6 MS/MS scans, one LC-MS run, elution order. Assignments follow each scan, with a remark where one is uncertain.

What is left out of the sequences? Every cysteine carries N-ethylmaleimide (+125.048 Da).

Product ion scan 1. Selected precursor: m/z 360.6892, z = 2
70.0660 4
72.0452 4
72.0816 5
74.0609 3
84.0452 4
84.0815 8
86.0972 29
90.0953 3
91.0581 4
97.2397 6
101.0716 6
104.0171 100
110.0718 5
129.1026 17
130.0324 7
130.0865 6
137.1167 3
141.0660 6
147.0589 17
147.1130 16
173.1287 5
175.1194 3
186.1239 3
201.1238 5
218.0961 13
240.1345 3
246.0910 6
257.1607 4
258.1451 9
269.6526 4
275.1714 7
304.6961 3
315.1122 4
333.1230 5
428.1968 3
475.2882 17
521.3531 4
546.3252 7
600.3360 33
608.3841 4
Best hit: GMGSLQK
Conf.: 80%
Ion assignments: 84.0452 is Q-NH3 immonium, 84.0815 is K-NH3 immonium, 86.0972 is L/I immonium, 101.0716 is Q immonium, 129.1026 is y(1)-H2O, 130.0865 is y(1)-NH3, 147.1130 is y(1), 218.0961 is a(3), 246.0910 is b(3), 257.1607 is y(2)-H2O, 258.1451 is y(2)-NH3, 275.1714 is y(2), 315.1122 is b(4)-H2O, 333.1230 is b(4), 428.1968 is b(5)-H2O, 475.2882 is y(4)

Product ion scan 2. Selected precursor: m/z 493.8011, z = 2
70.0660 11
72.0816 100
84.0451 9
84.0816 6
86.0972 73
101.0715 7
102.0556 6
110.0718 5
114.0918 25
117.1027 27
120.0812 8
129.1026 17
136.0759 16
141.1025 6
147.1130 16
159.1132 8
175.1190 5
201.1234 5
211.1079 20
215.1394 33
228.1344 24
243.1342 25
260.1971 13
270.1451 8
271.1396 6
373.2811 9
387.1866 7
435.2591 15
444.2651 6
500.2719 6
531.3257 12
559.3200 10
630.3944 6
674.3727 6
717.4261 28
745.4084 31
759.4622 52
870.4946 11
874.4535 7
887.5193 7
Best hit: VQGDTIILK
Conf.: 85%
Chemical formula: C44H79N11O14 | Mass error: +6.9 ppm | Residues the ladder does not order: G3-I6
Ion assignments: 72.0816 is V immonium, 84.0451 is Q-NH3 immonium, 84.0816 is K-NH3 immonium, 86.0972 is L/I immonium, 101.0715 is Q immonium, 129.1026 is y(1)-H2O, 147.1130 is y(1), 211.1079 is b(2)-NH3, 215.1394 is int. TI, 228.1344 is b(2), 260.1971 is y(2), 373.2811 is y(3), 387.1866 is int. GDTI, 435.2591 is y(8)-H2O++, 444.2651 is y(8)++, 759.4622 is y(7), 870.4946 is y(8)-NH3, 887.5193 is y(8)

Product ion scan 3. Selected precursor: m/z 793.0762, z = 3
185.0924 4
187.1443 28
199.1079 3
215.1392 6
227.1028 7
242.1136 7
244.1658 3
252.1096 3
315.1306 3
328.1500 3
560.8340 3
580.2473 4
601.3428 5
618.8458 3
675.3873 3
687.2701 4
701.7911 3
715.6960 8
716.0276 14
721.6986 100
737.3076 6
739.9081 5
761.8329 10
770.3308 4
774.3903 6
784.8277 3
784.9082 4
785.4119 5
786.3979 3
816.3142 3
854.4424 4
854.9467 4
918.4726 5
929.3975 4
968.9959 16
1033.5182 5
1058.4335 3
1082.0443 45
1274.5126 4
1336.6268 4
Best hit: TIPETQNDELPRLPGDKNSPR
Conf.: 90%
Chemical formula: C100H165N31O36 | Mass error: +1.4 ppm | Residues the ladder does not order: T1-I2, N7-D8, P11-D16, K17-R21
Ion assignments: 187.1443 is a(2), 215.1392 is b(2), 328.1500 is int. PET, 601.3428 is y(5), 618.8458 is y(11)++, 675.3873 is y(12)++, 721.6986 is y(19)+++, 739.9081 is y(13)++, 854.4424 is y(15)++, 854.9467 is y(15)++ 13C, 918.4726 is y(16)++, 968.9959 is y(17)++, 1033.5182 is y(18)++, 1082.0443 is y(19)++

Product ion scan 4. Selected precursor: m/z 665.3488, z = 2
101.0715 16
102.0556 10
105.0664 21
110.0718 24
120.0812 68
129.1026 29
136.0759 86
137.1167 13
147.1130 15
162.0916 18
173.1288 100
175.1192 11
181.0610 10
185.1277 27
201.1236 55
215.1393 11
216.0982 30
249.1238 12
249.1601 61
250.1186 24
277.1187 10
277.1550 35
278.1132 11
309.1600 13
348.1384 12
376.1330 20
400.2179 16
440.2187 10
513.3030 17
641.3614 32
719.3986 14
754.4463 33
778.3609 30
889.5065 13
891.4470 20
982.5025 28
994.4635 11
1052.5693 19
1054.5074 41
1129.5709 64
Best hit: no peptide assigned

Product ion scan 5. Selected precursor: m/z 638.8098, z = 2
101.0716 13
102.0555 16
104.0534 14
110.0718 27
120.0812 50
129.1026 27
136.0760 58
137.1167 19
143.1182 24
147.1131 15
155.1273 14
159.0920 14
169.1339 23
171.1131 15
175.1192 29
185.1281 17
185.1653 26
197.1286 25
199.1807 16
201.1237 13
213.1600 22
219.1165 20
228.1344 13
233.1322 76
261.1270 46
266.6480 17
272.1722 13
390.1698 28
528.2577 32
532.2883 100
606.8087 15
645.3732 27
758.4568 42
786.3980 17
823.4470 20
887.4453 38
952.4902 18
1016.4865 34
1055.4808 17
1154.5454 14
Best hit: M[Oxidation]LETFGM[Oxidation]LFR
Conf.: 65%
Ion assignments: 102.0555 is E immonium, 104.0534 is M immonium, 120.0812 is F immonium, 175.1192 is y(1), 197.1286 is b(2)-CH4SO, 233.1322 is a(2), 261.1270 is b(2), 390.1698 is b(3), 606.8087 is precursor-CH4SO++, 786.3980 is y(6), 823.4470 is y(7)-CH4SO, 887.4453 is y(7), 952.4902 is y(8)-CH4SO, 1016.4865 is y(8)

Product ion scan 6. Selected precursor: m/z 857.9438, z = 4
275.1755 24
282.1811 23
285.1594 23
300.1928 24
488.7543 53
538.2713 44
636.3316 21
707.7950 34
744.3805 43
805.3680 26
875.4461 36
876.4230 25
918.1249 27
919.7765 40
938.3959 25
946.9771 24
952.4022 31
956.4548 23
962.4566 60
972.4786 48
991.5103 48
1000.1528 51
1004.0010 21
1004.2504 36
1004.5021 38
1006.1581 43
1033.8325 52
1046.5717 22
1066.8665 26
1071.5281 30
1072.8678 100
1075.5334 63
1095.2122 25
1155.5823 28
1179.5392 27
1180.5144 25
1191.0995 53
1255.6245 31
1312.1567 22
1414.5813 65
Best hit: VISLTYELEADNVGTDHLRQEPVMAQTIASK
Conf.: 90%
Chemical formula: C148H242N40O51S | Mass error: +4.9 ppm | Residues the ladder does not order: V1-I2, D11-V13, G14-T27, I28-K31
Ion assignments: 282.1811 is b(3)-H2O, 300.1928 is b(3), 918.1249 is y(25)+++, 972.4786 is y(26)+++, 991.5103 is y(18)++, 1004.5021 is b(27)+++, 1006.1581 is y(27)+++, 1072.8678 is y(29)+++, 1155.5823 is y(21)++, 1191.0995 is y(22)++, 1255.6245 is y(23)++, 1312.1567 is y(24)++

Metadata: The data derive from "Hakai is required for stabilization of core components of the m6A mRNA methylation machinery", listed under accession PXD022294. The analysed material came from Drosophila melanogaster. Sample details: strain: S2R+; material: cells; silac mix: Hakai knockdown (heavy) vs lacZ control knockdown (light), forward. Peptides were generated by digestion with trypsin. The fragmentation method was HCD, and the measurements were made on Q Exactive Plus.